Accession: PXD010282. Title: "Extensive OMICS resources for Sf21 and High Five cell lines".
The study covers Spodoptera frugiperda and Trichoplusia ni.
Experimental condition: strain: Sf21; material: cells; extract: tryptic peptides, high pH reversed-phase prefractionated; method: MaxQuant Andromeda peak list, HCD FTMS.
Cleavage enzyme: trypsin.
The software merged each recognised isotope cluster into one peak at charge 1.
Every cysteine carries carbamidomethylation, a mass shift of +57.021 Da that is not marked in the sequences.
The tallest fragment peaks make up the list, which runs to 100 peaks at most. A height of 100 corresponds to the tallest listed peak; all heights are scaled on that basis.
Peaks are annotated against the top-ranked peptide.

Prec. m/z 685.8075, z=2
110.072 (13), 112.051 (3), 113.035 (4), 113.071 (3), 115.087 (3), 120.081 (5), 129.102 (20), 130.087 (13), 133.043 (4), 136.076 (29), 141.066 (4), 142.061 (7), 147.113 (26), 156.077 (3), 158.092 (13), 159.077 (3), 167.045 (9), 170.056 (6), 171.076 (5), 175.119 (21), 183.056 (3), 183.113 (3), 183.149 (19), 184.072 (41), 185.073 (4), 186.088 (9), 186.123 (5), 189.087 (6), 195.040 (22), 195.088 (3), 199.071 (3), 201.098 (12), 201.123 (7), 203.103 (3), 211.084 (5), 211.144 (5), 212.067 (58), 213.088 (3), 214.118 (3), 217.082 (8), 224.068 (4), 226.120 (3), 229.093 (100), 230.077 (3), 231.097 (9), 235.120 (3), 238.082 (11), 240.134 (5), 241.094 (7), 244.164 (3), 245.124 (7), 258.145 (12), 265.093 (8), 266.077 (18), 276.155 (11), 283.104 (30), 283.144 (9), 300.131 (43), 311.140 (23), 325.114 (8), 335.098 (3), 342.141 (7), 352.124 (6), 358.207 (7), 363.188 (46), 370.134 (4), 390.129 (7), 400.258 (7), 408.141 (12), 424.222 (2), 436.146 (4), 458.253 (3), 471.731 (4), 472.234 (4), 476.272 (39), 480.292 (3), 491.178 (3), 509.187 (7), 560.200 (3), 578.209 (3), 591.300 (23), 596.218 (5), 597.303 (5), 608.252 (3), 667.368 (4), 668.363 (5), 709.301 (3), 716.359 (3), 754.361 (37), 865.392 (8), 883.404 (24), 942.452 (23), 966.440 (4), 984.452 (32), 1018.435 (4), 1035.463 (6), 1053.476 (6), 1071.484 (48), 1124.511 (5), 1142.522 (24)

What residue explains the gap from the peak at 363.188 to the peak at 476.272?
Difference 113.084, in line with leucine or isoleucine (L/I) (residue mass 113.084).

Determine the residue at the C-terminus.
It is lysine (K).

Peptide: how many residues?
The peptide is 12 residues long.

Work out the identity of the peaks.
| m/z | ion |
|---|---|
| 229.09 | b2 |
| 212.07 | b2-17 |
| 1071.48 | y9 |
| 363.19 | y3 |
| 300.13 | b3 |
| 476.27 | y4 |
| 754.36 | y6 |
| 984.45 | y8 |
| 283.10 | b3-17 |
| 136.08 | Y immonium |
| 147.11 | y1 |
| 1142.52 | y10 |
| 883.40 | y7 |
| 591.30 | y5 |
| 129.10 | y1-18 |
| 158.09 | NA-28 internal |
| 130.09 | y1-17 |
| 258.15 | y2-18 |
| 408.14 | EYD internal |
| 201.10 | a2 |
| 276.16 | y2 |
| 186.09 | NA internal |
| 231.10 | TE internal |
| 217.08 | SE internal |
| 865.39 | y7-18 |
| 509.19 | TEYD internal |
| 390.13 | EYD-18 internal |
| 201.12 | LS internal |
| 189.09 | ST internal |
| 1053.48 | y9-18 |
| 171.08 | ST-18 internal |
| 1124.51 | y10-18 |
| 211.08 | b2-18 |
| 370.13 | b4-17 |
| 141.07 | AS-18 internal |
| 966.44 | y8-18 |
| 203.10 | TE-28 internal |
| 213.09 | TE-18 internal |
| 199.07 | SE-18 internal |
| 159.08 | AS internal |
| 183.11 | LS-18 internal |

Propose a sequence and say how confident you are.
- NNASTEYDLSEK (prob. 99%)